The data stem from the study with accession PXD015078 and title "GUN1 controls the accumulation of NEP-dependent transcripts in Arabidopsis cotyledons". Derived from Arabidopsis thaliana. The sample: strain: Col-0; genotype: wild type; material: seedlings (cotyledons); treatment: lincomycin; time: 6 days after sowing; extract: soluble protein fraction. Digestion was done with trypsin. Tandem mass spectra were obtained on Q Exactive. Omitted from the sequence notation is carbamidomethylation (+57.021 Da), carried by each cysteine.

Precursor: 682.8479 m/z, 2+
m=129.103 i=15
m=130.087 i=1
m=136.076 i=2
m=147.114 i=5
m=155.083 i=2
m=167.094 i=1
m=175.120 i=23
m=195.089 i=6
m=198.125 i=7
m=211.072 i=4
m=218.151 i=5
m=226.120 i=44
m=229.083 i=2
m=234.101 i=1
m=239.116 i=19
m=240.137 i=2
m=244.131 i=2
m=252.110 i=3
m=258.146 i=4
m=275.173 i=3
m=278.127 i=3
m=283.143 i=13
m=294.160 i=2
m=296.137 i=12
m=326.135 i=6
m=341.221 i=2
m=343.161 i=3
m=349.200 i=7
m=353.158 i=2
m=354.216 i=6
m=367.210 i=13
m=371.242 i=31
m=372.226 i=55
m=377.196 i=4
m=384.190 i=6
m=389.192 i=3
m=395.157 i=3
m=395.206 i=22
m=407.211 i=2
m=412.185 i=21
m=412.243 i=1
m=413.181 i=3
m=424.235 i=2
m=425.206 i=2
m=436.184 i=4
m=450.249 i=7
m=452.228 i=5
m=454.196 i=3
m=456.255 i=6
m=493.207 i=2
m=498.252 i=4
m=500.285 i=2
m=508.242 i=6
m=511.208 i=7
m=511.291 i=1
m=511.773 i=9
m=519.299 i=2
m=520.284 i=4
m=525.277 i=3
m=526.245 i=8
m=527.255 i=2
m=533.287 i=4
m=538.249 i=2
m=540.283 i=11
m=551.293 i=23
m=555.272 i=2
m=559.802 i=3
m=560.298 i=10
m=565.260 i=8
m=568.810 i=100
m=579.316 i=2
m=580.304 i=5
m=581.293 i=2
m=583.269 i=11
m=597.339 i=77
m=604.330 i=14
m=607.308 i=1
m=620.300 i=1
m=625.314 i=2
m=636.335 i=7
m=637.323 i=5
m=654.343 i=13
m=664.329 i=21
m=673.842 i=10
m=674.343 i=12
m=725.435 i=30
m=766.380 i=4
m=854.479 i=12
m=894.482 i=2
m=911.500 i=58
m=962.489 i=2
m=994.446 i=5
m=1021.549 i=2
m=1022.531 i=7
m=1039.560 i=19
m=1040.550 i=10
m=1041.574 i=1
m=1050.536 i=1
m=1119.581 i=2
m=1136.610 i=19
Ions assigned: 175.120 y1 | 371.242 y3 | 500.285 y4 | 597.339 y5 | 725.435 y6 | 854.479 y7 | 911.500 y8 | 456.255 y8²⁺ | 1039.560 y9 | 520.284 y9²⁺ | 1136.610 y10 | 568.810 y10²⁺ | 604.330 y11²⁺ | 229.083 b2 | 326.135 b3 | 454.196 b4 | 994.446 b9 | 354.216 y3-NH3 | 1021.549 y9-H2O | 1022.531 y9-NH3 | 511.773 y9-NH3²⁺ | 1119.581 y10-NH3 | 559.802 y10-H2O²⁺ | 560.298 y10-NH3²⁺ | 211.072 b2-H2O | 436.184 b4-H2O | 493.207 b5-H2O | 673.842 precursor-H2O²⁺ | 198.125 int(PQ-CO) | 226.120 int(PQ) | 240.137 int(EK-H2O) | 258.146 int(EK) | 283.143 int(PQG) | 412.185 int(PQGE) | 540.283 int(PQGEK) | 674.343 precursor-H2O²⁺ 13C
Best hit: (fo)-EAPQGEKPEPVR
Probability: 0.85
Could also be: something else (0.15)
Modifications: formylation on the N-terminus
Theoretical neutral mass: 1363.6732 Da
Error: +5.9 ppm
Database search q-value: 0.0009
Neutral mass: 1363.681 Da